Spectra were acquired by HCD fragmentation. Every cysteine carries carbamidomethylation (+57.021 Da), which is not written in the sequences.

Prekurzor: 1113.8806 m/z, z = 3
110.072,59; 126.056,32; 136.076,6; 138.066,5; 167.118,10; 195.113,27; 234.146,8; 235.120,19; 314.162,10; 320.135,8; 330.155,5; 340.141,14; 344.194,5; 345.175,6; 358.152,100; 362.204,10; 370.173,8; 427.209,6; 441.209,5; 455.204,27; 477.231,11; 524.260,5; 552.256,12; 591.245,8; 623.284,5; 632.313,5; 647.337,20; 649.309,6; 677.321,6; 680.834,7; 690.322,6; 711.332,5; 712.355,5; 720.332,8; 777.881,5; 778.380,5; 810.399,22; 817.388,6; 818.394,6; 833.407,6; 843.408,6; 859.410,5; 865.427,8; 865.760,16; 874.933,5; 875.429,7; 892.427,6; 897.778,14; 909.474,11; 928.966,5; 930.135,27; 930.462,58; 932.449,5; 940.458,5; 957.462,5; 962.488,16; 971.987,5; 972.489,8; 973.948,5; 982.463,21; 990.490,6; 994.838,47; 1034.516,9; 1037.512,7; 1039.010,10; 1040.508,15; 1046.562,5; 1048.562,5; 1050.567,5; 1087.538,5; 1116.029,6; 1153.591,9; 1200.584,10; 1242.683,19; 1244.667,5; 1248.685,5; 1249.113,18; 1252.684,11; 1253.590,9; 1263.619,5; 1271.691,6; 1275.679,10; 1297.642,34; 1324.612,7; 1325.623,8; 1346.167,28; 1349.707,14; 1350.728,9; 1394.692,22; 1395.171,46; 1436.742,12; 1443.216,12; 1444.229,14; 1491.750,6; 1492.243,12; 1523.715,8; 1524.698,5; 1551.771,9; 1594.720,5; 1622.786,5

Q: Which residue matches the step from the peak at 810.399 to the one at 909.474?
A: The observed gap, 99.075, agrees with the residue mass of valine (V), 99.068.

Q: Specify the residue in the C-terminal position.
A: Lysine, written K.

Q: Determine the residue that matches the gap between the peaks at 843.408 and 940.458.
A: It works out to 97.050, which fits proline (P) (residue mass 97.053).

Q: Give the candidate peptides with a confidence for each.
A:
- YGHPPPPPPPPEYGPHADSPVLMVYGLDQSK	very high

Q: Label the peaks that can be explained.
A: 110.072 -> immonium H | 136.076 -> immonium Y | 167.118 -> int PP-CO | 195.113 -> int PP | 234.146 -> y2+ | 235.120 -> int HP | 330.155 -> a3+ | 340.141 -> b3-H2O+ | 344.194 -> y3-H2O+ | 345.175 -> y3-NH3+ | 358.152 -> b3+ | 362.204 -> y3+ | 427.209 -> a4+ | 455.204 -> b4+ | 477.231 -> y4+ | 524.260 -> a5+ | 552.256 -> b5+ | 632.313 -> b12++ | 647.337 -> y6+ | 649.309 -> b6+ | 810.399 -> y7+ | 843.408 -> b8+ | 859.410 -> b16++ | 892.427 -> y8-NH3+ | 909.474 -> y8+ | 928.966 -> y17++ | 940.458 -> b9+ | 957.462 -> y18++ | 1037.512 -> b10+ | 1039.010 -> y19++ | 1040.508 -> y9+ | 1153.591 -> y10+ | 1200.584 -> y22++ | 1249.113 -> y23++ | 1252.684 -> y11+ | 1263.619 -> b12+ | 1297.642 -> y24++ | 1346.167 -> y25++ | 1349.707 -> y12+ | 1394.692 -> y26++ | 1436.742 -> y13+ | 1443.216 -> y27++ | 1491.750 -> y28++ | 1492.243 -> y28++ iso1 | 1551.771 -> y14+ | 1622.786 -> y15+

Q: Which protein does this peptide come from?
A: Heterogeneous nuclear ribonucleoprotein L (HNRNPL, P14866), residues 363 to 393.

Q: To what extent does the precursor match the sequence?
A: Against the calculated m/z of 1113.8763, the error is +3.9 ppm.

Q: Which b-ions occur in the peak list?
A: b3, b4, b5, b6, b8, b9, b10, b12 and b16.